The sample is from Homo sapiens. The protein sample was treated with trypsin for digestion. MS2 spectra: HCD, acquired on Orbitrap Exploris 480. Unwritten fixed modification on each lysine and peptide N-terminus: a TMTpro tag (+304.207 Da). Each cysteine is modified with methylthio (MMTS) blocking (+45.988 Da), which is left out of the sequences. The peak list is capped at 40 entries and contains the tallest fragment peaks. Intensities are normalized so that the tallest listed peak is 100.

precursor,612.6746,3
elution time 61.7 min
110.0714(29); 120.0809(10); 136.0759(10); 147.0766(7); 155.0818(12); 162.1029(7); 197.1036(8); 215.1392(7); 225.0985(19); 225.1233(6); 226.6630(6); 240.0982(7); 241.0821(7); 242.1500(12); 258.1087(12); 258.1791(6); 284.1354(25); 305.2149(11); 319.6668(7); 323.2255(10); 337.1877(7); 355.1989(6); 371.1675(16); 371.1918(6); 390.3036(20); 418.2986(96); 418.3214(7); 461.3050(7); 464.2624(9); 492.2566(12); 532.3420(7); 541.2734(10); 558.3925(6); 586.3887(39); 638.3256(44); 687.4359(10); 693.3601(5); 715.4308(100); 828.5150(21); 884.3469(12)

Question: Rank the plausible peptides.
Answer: LPAELQELPGLSHQ
Assignment confidence: secure, 99%

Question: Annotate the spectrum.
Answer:
- 715.4308: b4+
- 418.2986: b1+
- 638.3256: y6+
- 586.3887: b3+
- 110.0714: imm H
- 284.1354: y2+
- 828.5150: b5+
- 390.3036: a1+
- 225.0985: internal SH
- 371.1675: y3+
- 258.1087: internal QE
- 242.1500: internal LQ
- 155.0818: internal PG
- 492.2566: internal PGLSH
- 305.2149: tag ion
- 687.4359: a4+
- 541.2734: y5+
- 197.1036: internal SH-CO
- 147.0766: y1+
- 240.0982: internal QE-H2O
- 319.6668: y6++
- 371.1918: internal ELQ
- 558.3925: a3+
- 355.1989: internal PGLS

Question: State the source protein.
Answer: DNA repair nuclease/redox regulator APEX1 (APEX1, P27695), residues 104 to 117.

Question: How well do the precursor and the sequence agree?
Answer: Error in ppm: -5.1 (calculated m/z 612.6777).